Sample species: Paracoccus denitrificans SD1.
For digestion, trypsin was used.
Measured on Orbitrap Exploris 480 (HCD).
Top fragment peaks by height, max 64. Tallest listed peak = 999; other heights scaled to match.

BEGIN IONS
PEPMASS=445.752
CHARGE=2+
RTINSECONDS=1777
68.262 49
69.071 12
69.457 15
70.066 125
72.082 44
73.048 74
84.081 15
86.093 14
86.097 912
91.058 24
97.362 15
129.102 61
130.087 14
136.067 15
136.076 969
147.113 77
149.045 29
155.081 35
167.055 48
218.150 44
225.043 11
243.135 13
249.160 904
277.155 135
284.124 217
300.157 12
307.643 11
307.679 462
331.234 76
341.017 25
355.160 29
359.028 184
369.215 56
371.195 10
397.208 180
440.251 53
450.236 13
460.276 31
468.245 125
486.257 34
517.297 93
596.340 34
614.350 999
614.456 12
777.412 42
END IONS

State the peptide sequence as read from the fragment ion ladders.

The neutral mass is 889.489 Da for the 2+ precursor at m/z 445.752.

The y series goes from the C-terminus, and its starting value is water plus a proton (19.018):
y1 147.113: +128.095 = K
y2 218.150: +71.037 = A
y3 331.234: +113.084 = L/I
y4 460.276: +129.042 = E
y5 517.297: +57.021 = G
y6 614.350: +97.053 = P
y7 777.412: +163.062 = Y
From the end of the y ladder to the whole peptide (MH+): 113.08 = L/I

Matched peptide: IYPGELAK. Calculated mass: 889.491 Da. The masses do not tell L from I, so that choice is not read from the ladders.

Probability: 0.99
What each peak is: 147.11 = y1, 218.15 = y2, 331.23 = y3, 460.28 = y4, 517.30 = y5, 614.35 = y6, 307.68 = y6 2+, 777.41 = y7, 277.16 = b2, 129.10 = y1-H2O, 130.09 = y1-NH3, 596.34 = y6-H2O, 249.16 = a2, 155.08 = PG internal, 243.14 = EL internal, 284.12 = PGE internal, 300.16 = GEL internal, 371.20 = GELA internal, 397.21 = PGEL internal, 468.25 = PGELA internal, 70.07 = imm(P), 84.08 = imm(K-NH3), 86.10 = imm(L/I), 136.08 = imm(Y)